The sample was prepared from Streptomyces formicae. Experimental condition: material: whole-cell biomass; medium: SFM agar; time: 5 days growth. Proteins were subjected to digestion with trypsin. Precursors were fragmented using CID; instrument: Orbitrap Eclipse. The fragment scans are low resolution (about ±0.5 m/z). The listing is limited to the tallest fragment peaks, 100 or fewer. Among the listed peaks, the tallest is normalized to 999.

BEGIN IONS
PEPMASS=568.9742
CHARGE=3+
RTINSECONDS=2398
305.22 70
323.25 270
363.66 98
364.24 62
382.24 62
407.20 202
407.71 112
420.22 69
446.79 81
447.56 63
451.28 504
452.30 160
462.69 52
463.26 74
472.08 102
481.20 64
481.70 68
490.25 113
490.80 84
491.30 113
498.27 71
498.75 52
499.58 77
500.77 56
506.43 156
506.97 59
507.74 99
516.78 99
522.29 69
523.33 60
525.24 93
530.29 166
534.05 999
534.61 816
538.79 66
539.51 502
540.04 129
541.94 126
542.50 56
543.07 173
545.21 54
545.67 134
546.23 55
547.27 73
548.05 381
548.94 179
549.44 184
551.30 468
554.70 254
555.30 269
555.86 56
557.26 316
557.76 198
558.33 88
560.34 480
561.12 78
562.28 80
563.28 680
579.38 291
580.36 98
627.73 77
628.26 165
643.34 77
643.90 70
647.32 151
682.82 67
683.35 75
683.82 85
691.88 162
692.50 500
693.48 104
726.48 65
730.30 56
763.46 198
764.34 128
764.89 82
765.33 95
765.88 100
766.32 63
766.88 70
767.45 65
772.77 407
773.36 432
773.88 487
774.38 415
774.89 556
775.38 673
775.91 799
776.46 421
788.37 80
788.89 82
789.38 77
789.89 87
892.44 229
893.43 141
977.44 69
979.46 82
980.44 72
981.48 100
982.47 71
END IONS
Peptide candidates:
  [+304.2071]-NSSVAESM[+15.9949]QK[+304.2071], probability 99%
Modifications: a TMTpro tag on the N-terminus, oxidation on M8 and a TMTpro tag on K10 | Chemical formula: C58[13C]14H123N15[15N]4O25S | Theoretical neutral mass: 1703.9009 Da | Bond coverage: 8 of 9 | Source protein: Branched-chain amino acid ABC transporter, amino acid-binding protein (KY5_1964, A0A291Q5U5) | Location: 117-126 | Taxon: Streptomyces formicae | Neutral mass: 1703.901 Da | Cleavage: one end was not made by the enzyme | Residues whose order the peaks leave open: none
Peak assignments: 363.66 [y3²⁺], 382.24 [b5²⁺], 407.20 [y4²⁺], 446.79 [b6²⁺], 451.28 [y1], 452.30 [y1 13C], 472.08 [y5²⁺], 490.25 [b7²⁺], 507.74 [y6²⁺], 557.26 [y7²⁺], 563.28 [prec-H2O³⁺], 579.38 [y2], 580.36 [y2 13C], 628.26 [b9²⁺], 643.90 [y9²⁺], 692.50 [b4], 693.48 [b4 13C], 726.48 [y3], 763.46 [b5], 764.34 [b5 13C], 892.44 [b6], 893.43 [b6 13C], 979.46 [b7]